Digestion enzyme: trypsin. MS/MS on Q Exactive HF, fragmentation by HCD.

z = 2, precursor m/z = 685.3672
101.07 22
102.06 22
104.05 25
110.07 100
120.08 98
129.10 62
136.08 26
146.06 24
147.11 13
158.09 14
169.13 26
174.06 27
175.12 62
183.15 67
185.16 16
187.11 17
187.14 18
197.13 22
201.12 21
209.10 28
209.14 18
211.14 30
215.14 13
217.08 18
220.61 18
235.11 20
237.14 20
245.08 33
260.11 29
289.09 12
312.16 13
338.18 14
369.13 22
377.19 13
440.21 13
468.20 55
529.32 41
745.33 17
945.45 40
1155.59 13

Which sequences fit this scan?
LTPITVFMEYR 99%

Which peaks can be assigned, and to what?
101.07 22 unknown
102.06 22 Imm-E
104.05 25 Imm-M
110.07 100 unknown
120.08 98 Imm-F
129.10 62 unknown
136.08 26 Imm-Y
146.06 24 unknown
147.11 13 unknown
158.09 14 y1-NH3
169.13 26 unknown
174.06 27 unknown
175.12 62 y1
183.15 67 unknown
185.16 16 unknown
187.11 17 unknown
187.14 18 a2
197.13 22 b2-H2O
201.12 21 unknown
209.10 28 unknown
209.14 18 unknown
211.14 30 unknown
215.14 13 b2
217.08 18 unknown
220.61 18 unknown
235.11 20 unknown
237.14 20 unknown
245.08 33 unknown
260.11 29 unknown
289.09 12 unknown
312.16 13 unknown
338.18 14 y2
369.13 22 unknown
377.19 13 unknown
440.21 13 unknown
468.20 55 unknown
529.32 41 unknown
745.33 17 y5
945.45 40 y7
1155.59 13 y9

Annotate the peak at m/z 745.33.
The ion y5 accounts for m/z 745.33: the last 5 residues (FMEYR), charge 1+.

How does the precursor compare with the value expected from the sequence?
+6.3 ppm, based on a calculated m/z of 685.3629.

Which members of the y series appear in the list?
y1, y2, y5, y7 and y9.

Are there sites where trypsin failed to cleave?
Zero missed sites.